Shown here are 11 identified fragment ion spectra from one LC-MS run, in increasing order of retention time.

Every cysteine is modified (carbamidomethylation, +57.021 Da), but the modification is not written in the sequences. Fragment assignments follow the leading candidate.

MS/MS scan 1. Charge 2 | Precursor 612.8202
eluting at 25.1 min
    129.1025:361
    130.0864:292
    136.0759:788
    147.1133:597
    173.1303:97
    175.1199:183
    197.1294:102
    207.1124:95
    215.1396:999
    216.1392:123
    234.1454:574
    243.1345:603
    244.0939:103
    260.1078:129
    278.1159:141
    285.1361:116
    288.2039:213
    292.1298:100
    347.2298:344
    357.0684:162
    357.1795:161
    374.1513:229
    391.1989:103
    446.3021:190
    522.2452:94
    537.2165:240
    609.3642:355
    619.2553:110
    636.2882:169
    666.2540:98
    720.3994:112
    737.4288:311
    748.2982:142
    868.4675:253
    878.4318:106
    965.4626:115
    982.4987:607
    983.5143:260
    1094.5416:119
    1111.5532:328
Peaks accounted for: {"129.1025": "y1-H2O", "130.0864": "y1-NH3", "136.0759": "Y immonium", "147.1133": "y1", "215.1396": "a2", "216.1392": "y2-H2O", "234.1454": "y2", "243.1345": "b2", "244.0939": "int(EN)", "260.1078": "int(MQ)", "292.1298": "int(QY)", "347.2298": "y3", "357.1795": "b3", "374.1513": "int(NMQ)", "391.1989": "int(QYV)", "446.3021": "y4", "522.2452": "int(MQYV)", "537.2165": "int(NMQY)", "609.3642": "y5", "720.3994": "y6-NH3", "737.4288": "y6", "868.4675": "y7", "965.4626": "y8-NH3", "982.4987": "y8", "1094.5416": "y9-NH3", "1111.5532": "y9"}
First choice: IENMQYVISK [0.99]
Modified residues: none | Precursor mass error: +3.1 ppm | Share of listed intensity explained: 80%

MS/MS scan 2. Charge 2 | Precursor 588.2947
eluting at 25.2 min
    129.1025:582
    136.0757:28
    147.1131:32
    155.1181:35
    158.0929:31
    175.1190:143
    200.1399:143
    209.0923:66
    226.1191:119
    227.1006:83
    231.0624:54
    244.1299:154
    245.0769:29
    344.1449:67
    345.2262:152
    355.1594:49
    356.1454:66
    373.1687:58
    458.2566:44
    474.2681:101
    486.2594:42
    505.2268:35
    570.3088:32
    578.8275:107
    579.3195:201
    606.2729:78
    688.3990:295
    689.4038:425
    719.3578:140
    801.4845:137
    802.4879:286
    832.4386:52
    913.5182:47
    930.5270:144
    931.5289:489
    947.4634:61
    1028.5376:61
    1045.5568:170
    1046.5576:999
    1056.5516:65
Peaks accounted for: {"129.1025": "y1-H2O", "147.1131": "y1", "231.0624": "b2", "244.1299": "y2-H2O", "344.1449": "b3", "373.1687": "y3-H2O", "505.2268": "y5", "570.3088": "b5", "606.2729": "y6", "719.3578": "y7", "832.4386": "y8"}
First choice: DDLILTGGEDK [0.90]
Modified residues: none | Precursor mass error: +2.6 ppm | Share of listed intensity explained: 22%

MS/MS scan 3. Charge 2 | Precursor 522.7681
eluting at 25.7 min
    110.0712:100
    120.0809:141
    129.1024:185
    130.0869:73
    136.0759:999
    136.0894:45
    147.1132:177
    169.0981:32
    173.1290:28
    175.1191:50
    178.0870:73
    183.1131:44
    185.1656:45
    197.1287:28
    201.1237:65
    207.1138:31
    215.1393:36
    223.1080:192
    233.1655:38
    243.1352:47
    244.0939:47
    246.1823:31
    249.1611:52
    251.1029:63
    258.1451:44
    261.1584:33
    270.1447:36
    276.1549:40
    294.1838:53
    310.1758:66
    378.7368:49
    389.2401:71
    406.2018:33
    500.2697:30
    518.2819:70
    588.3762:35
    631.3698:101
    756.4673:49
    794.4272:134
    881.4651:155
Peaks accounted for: {"129.1024": "y1-H2O", "130.0869": "y1-NH3", "136.0759": "Y immonium", "147.1132": "y1", "215.1393": "int(IE-CO)", "223.1080": "a2", "243.1352": "int(IE)", "251.1029": "b2", "258.1451": "y2-H2O", "276.1549": "y2", "389.2401": "y3", "500.2697": "y4-H2O", "518.2819": "y4", "631.3698": "y5", "794.4272": "y6", "881.4651": "y7"}
First choice: YSYIELEK [0.99]
Modified residues: none | Precursor mass error: +3.9 ppm | Share of listed intensity explained: 67%

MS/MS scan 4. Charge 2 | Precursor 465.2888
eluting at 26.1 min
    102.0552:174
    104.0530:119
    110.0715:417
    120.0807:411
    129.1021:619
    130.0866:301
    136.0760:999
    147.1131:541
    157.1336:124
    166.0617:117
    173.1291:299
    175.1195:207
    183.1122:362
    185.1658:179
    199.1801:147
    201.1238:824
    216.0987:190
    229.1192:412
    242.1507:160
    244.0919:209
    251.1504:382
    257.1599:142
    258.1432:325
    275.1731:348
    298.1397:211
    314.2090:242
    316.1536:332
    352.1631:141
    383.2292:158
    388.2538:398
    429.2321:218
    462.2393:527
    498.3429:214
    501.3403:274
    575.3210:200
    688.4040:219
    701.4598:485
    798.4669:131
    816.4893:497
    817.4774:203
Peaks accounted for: {"129.1021": "y1-H2O", "130.0866": "y1-NH3", "147.1131": "y1", "201.1238": "a2", "229.1192": "b2", "242.1507": "int(IQ)", "257.1599": "y2-H2O", "258.1432": "y2-NH3", "275.1731": "y2", "298.1397": "b3-H2O", "314.2090": "int(SLI)", "316.1536": "b3", "388.2538": "y3", "429.2321": "b4", "501.3403": "y4", "701.4598": "y6", "798.4669": "y7-H2O", "816.4893": "y7"}
First choice: LDSLIIQK [0.99]
Modified residues: none | Precursor mass error: +4.0 ppm | Share of listed intensity explained: 52%

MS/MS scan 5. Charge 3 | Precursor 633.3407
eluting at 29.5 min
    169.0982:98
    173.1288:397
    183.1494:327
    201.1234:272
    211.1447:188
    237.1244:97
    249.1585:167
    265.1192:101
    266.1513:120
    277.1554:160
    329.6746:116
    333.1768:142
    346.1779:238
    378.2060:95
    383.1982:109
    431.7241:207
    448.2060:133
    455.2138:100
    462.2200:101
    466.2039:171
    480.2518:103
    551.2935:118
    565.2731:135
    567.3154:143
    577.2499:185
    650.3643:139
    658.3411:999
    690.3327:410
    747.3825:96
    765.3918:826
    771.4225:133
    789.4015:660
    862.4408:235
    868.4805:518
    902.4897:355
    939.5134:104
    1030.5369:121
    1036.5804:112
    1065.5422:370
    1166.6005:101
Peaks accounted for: {"169.0982": "int(PA)", "173.1288": "a2", "183.1494": "int(PL-CO)", "201.1234": "b2", "211.1447": "int(PL)", "266.1513": "int(PPA)", "329.6746": "y6 2+", "333.1768": "y3", "383.1982": "b7 2+", "431.7241": "b8 2+", "448.2060": "y4", "455.2138": "int(PLDE)", "466.2039": "int(HNVD)", "480.2518": "b9 2+", "551.2935": "b5", "567.3154": "y11 2+", "650.3643": "b6", "658.3411": "y6", "747.3825": "b7-H2O", "765.3918": "b7", "771.4225": "y7", "862.4408": "b8", "868.4805": "y8", "939.5134": "y9", "1030.5369": "b10", "1036.5804": "y10"}
First choice: SIVHNVDPPAPLPLDEGK [0.99]
Modified residues: none | Precursor mass error: +3.0 ppm | Share of listed intensity explained: 65%

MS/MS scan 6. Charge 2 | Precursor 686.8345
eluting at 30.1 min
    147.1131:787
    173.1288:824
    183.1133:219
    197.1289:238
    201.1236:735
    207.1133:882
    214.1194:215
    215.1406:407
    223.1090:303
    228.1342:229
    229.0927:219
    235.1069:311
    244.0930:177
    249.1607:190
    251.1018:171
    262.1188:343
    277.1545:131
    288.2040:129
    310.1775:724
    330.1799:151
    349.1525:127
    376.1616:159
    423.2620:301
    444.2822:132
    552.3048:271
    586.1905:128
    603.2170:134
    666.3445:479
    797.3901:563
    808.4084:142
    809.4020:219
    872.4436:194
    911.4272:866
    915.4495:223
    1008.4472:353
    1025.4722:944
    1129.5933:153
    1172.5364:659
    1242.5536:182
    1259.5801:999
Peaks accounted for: {"147.1131": "y1", "173.1288": "a2", "183.1133": "b2-H2O", "201.1236": "b2", "207.1133": "int(SF-CO)", "229.0927": "int(NN)", "235.1069": "int(SF)", "244.0930": "int(NE)", "249.1607": "int(LY-CO)", "262.1188": "int(FN)", "277.1545": "int(LY)", "310.1775": "y2", "330.1799": "b3-H2O", "349.1525": "int(SFN)", "376.1616": "int(FNN)", "423.2620": "y3", "552.3048": "y4", "666.3445": "y5", "797.3901": "y6", "911.4272": "y7", "1008.4472": "y8-NH3", "1025.4722": "y8", "1172.5364": "y9", "1242.5536": "y10-NH3", "1259.5801": "y10"}
First choice: ISFNNMNELYK [0.99]
Modified residues: none | Precursor mass error: +3.8 ppm | Share of listed intensity explained: 79%

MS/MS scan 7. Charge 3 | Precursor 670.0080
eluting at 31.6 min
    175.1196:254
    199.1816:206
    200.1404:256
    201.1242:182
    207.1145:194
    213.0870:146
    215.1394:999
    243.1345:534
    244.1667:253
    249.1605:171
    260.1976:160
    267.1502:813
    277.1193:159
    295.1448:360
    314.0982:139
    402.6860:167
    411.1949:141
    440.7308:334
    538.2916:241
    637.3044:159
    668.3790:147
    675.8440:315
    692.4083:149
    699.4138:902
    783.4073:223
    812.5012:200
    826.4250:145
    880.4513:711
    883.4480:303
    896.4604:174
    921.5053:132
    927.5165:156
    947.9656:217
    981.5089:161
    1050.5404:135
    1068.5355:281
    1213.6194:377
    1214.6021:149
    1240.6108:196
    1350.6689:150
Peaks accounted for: {"215.1394": "a2", "243.1345": "b2", "260.1976": "y2", "538.2916": "y4", "675.8440": "y11 2+", "826.4250": "y14 2+", "883.4480": "y15 2+", "921.5053": "y8", "947.9656": "y16 2+", "1050.5404": "y9", "1213.6194": "y10", "1350.6689": "y11"}
First choice: LENSTLHYEGNLVDYIK [0.99]
Modified residues: none | Precursor mass error: +3.6 ppm | Share of listed intensity explained: 33%

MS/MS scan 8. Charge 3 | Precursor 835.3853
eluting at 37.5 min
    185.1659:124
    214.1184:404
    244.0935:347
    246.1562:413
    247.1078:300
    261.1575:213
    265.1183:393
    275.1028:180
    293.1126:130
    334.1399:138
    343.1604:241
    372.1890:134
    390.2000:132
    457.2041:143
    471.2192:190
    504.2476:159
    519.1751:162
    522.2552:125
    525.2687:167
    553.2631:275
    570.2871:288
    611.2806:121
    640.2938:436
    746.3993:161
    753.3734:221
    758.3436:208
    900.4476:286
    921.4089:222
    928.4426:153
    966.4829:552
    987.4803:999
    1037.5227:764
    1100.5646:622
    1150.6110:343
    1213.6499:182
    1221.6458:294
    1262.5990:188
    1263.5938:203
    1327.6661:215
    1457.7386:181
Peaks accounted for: {"246.1562": "y2", "265.1183": "a2", "275.1028": "b2-H2O", "293.1126": "b2", "519.1751": "b4-H2O", "611.2806": "y5", "758.3436": "y6", "921.4089": "y7", "1262.5990": "y10", "1263.5938": "y10 isotope"}
First choice: EYEDIINDLHNNLYFSYDAR [0.90]
Modified residues: none | Precursor mass error: +2.0 ppm | Share of listed intensity explained: 20%
Probably co-isolated: VNENLISFLSYENK, 2+, precursor 835.43. Ions: b2 214.1184, y2 261.1575, b3 343.1604, y3 390.2000, b4 457.2041, y4 553.2631, b5 570.2871, y5 640.2938, y6 753.3734, y7 900.4476, y8 987.4803, y9 1100.5646, y10 1213.6499

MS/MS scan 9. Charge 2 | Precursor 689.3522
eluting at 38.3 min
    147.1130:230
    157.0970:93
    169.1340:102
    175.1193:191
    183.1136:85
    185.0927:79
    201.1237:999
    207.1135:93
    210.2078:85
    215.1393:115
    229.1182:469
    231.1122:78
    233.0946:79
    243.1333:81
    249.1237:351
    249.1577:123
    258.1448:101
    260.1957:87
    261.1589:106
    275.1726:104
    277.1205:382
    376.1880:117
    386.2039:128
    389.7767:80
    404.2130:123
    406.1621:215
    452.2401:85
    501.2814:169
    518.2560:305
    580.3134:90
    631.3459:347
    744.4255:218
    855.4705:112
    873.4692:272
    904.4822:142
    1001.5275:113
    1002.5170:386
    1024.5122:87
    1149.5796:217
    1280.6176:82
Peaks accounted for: {"147.1130": "y1", "201.1237": "a2", "215.1393": "int(EI-CO)", "229.1182": "b2", "243.1333": "int(EI)", "249.1237": "int(FE-CO)", "258.1448": "y2-NH3", "261.1589": "int(LF)", "275.1726": "y2", "277.1205": "int(FE)", "376.1880": "b3", "386.2039": "y3-H2O", "404.2130": "y3", "406.1621": "int(FEE)", "518.2560": "y4", "631.3459": "y5", "744.4255": "y6", "855.4705": "y7-H2O", "873.4692": "y7", "1002.5170": "y8", "1149.5796": "y9"}
First choice: DLFEEILNEQK [0.99]
Modified residues: none | Precursor mass error: +5.4 ppm | Share of listed intensity explained: 73%

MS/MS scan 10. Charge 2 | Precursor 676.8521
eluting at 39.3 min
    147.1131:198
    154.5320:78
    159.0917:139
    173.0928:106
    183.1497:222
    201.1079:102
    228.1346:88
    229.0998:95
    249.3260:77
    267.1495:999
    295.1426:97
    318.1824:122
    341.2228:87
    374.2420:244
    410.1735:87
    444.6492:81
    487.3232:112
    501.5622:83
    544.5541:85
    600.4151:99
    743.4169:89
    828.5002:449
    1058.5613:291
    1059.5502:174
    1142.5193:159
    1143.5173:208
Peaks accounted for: {"147.1131": "y1", "201.1079": "int(PM-CO)", "228.1346": "int(LN)", "229.0998": "int(PM)", "267.1495": "a2", "295.1426": "b2", "374.2420": "y3", "410.1735": "b3", "487.3232": "y4", "600.4151": "y5", "828.5002": "y7", "1058.5613": "y9"}
First choice: FFDDPMLLNIK [0.99]
Modified residues: none | Precursor mass error: +3.7 ppm | Share of listed intensity explained: 63%

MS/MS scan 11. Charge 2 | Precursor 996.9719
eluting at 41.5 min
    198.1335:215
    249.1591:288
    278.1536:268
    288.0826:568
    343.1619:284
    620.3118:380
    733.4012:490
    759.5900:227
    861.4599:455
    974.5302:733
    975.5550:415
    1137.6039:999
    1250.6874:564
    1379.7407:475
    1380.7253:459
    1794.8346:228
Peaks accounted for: {"278.1536": "y2", "288.0826": "b3", "343.1619": "int(NEV)", "620.3118": "y5", "733.4012": "y6", "861.4599": "y7", "974.5302": "y8", "1137.6039": "y9", "1250.6874": "y10", "1379.7407": "y11"}
First choice: GDDYYELYIQLNEVMK [0.99]
Modified residues: none | Precursor mass error: +5.3 ppm | Share of listed intensity explained: 74%

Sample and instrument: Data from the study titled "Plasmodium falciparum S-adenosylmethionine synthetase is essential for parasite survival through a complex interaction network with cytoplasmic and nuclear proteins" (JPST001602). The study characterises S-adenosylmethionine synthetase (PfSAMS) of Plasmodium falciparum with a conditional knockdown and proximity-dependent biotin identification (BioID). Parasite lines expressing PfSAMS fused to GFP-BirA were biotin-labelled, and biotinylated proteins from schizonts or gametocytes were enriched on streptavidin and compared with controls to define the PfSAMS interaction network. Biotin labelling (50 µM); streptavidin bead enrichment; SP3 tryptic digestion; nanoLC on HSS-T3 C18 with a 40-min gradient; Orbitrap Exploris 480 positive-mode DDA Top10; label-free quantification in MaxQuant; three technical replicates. Recorded for this sample: organism: Plasmodium falciparum; strain: NF54; extract: streptavidin pull-down of biotinylated proteins; method: nanoLC-MS/MS Orbitrap Exploris 480 DDA positive mode. The enzyme used for digestion was trypsin. Fragmentation technique: HCD.